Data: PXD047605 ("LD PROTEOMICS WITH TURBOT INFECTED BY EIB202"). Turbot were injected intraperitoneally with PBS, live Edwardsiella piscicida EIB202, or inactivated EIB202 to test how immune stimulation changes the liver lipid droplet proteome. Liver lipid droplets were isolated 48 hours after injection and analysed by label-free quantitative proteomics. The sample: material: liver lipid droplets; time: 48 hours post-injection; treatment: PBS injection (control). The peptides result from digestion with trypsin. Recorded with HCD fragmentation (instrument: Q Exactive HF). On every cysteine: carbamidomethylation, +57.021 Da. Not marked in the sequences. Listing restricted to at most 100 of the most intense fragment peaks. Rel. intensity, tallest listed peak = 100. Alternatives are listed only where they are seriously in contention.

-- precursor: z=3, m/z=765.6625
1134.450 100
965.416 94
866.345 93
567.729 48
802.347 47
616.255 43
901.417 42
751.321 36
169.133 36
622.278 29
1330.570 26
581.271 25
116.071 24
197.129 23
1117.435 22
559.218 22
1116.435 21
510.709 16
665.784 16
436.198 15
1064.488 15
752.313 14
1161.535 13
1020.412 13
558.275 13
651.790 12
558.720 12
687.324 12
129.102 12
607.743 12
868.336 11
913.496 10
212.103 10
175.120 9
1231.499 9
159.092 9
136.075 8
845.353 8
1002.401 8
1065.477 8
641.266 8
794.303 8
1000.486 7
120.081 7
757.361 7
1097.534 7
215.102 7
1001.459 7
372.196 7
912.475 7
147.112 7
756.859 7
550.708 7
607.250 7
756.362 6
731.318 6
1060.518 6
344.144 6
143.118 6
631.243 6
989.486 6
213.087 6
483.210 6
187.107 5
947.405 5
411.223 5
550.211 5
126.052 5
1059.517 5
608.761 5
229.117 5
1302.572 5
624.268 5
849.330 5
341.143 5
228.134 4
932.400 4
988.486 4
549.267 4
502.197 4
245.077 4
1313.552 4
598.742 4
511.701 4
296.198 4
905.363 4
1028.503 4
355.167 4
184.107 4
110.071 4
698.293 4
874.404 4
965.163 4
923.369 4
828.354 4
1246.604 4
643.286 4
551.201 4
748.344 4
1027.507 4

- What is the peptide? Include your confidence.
  NPEYHGFSSDPVVDEWNM[Oxidation]R (99%)

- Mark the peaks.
  1134.450 (b10); 965.416 (y7); 866.345 (y6); 567.729 (b10^2); 802.347 (y6-CH4SO); 616.255 (b11^2); 901.417 (y7-CH4SO); 751.321 (y5); 169.133 (int. PV-CO); 622.278 (y4); 1330.570 (b12); 581.271 (y9^2); 197.129 (int. PV); 1117.435 (b10-NH3); 559.218 (b10-NH3^2); 1116.435 (b10-H2O); 665.784 (b12^2); 436.198 (y3); 1064.488 (y8); 1161.535 (y9); 558.275 (y4-CH4SO); 558.720 (b10-H2O^2); 687.324 (y5-CH4SO); 607.743 (b11-NH3^2); 212.103 (b2); 175.120 (y1); 1231.499 (b11); 159.092 (W immonium); 136.075 (Y immonium); 845.353 (b7); 1002.401 (b9-NH3); 641.266 (b5); 1000.486 (y8-CH4SO); 120.081 (F immonium); 1097.534 (y9-CH4SO); 215.102 (int. VD); 372.196 (y3-CH4SO); 607.250 (b11-H2O^2); 731.318 (int. PEYHGF); 344.144 (int. VDE); 213.087 (int. DP); 483.210 (y7^2); 187.107 (int. VD-CO); 947.405 (y7-H2O); 411.223 (int. DPVV); 1302.572 (a12); 849.330 (y6-NH3); 341.143 (b3); 932.400 (b8); 245.077 (int. DE); 1313.552 (b12-NH3); 296.198 (int. PVV); 184.107 (a2); 110.071 (H immonium); 698.293 (b6); 828.354 (b15-H2O^2)

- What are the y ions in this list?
  y1, y3, y4, y5, y6, y7, y8 and y9.